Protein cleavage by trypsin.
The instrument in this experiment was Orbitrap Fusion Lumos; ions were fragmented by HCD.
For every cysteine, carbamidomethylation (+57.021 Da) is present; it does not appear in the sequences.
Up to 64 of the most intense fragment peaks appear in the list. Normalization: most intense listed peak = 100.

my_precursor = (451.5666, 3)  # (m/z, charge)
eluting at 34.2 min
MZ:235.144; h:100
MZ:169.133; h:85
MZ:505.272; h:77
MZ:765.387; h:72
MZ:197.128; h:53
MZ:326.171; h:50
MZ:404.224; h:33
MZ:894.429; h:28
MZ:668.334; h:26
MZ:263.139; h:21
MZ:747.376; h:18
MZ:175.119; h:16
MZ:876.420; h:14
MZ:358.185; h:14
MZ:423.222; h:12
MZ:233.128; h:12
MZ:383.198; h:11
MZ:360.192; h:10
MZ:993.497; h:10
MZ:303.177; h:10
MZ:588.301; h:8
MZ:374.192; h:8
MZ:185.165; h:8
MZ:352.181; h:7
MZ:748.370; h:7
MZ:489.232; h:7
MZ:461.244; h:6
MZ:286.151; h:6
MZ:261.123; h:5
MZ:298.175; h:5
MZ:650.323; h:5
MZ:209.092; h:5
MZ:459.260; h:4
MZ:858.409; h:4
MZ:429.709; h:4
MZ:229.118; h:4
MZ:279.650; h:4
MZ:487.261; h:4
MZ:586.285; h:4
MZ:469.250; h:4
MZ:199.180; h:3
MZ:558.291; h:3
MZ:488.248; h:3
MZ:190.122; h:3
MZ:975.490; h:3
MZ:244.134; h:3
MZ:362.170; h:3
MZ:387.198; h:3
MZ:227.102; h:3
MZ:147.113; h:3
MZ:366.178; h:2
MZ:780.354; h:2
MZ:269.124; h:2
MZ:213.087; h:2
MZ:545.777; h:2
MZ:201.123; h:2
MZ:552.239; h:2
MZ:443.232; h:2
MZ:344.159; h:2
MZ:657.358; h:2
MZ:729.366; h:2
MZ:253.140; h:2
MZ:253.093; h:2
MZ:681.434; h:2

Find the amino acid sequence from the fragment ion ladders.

The precursor m/z of 451.5666 at charge 3+ translates to a neutral mass of 1351.678 Da.

Beginning at water plus a proton (19.018), read the y ions from the C-terminus:
y1 175.119: +156.101 = R
y2 303.177: +128.058 = Q
y3 404.224: +101.047 = T
y4 505.272: +101.048 = T
y5 668.334: +163.062 = Y
y6 765.387: +97.053 = P
y7 894.429: +129.042 = E
y8 993.497: +99.068 = V
Delta mass, final y ion to intact peptide (MH+): 359.19 = a gap (residues unknown)

In the b series, reading runs from the N-terminus and begins at a proton (1.007):
b2 263.139: +262.132 = a gap (could be V + Y, in either order)
b3 360.192: +97.053 = P
b4 459.260: +99.068 = V
b5 588.301: +129.041 = E

Combined: <gap 262.132>PVEPYTTQR. These steps give only the mass of each gap.

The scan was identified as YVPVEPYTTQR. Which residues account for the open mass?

Gap 262.132 -> YV (262.132)
The peptide's calculated mass is 1351.677 Da.

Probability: 0.99
Assigned peaks: 169.13 internal VP-CO; 175.12 y1; 197.13 internal VP; 201.12 internal VE-CO; 209.09 internal EP-H2O; 227.10 internal EP; 229.12 internal VE; 233.13 internal PY-CO; 235.14 a2; 244.13 y4-H2O++; 253.14 y4++; 261.12 internal PY; 263.14 b2; 286.15 y2-NH3; 303.18 y2; 326.17 internal PVE; 344.16 internal PYT-H2O; 360.19 b3; 362.17 internal PYT; 374.19 y6-H2O++; 383.20 y6++; 387.20 y3-NH3; 404.22 y3; 423.22 internal PVEP; 459.26 b4; 487.26 y4-H2O; 488.25 y4-NH3; 489.23 internal VEPY; 505.27 y4; 545.78 y9++; 586.29 internal PVEPY; 588.30 b5; 650.32 y5-H2O; 668.33 y5; 747.38 y6-H2O; 765.39 y6; 876.42 y7-H2O; 894.43 y7; 975.49 y8-H2O; 993.50 y8